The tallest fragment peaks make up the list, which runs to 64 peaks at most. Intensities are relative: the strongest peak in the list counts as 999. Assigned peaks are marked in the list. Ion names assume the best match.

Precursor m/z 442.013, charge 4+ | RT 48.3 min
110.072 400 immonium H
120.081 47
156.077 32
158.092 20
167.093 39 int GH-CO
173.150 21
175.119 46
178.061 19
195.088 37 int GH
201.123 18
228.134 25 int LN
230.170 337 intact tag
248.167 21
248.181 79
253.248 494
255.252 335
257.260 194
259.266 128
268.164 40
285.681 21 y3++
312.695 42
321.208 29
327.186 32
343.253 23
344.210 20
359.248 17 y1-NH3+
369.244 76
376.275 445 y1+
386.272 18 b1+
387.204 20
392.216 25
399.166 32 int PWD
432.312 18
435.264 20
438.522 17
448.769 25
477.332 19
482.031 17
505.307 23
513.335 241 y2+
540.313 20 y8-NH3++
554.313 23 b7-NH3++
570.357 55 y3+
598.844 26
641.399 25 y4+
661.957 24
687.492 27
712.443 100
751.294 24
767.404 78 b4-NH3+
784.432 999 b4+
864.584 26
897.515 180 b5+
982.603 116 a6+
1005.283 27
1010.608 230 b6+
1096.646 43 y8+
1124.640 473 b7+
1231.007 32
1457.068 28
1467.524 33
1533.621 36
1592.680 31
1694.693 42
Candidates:
#1 (tmt)-RPWDILNAGHK(tmt)	secure
Formula: C75[13C]8H131N21[15N]2O19
Cleavages seen: 9 of 10
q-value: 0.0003
Observed mass: 1764.023 Da
Order not fixed by the main ion series: P2-W3

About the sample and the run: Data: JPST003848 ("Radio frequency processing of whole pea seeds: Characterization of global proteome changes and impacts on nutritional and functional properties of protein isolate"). The sample was prepared from Lathyrus oleraceus subsp. oleraceus. Sample details: material: seed protein isolate. Proteins were cut into peptides with trypsin. These spectra were measured on Q Exactive.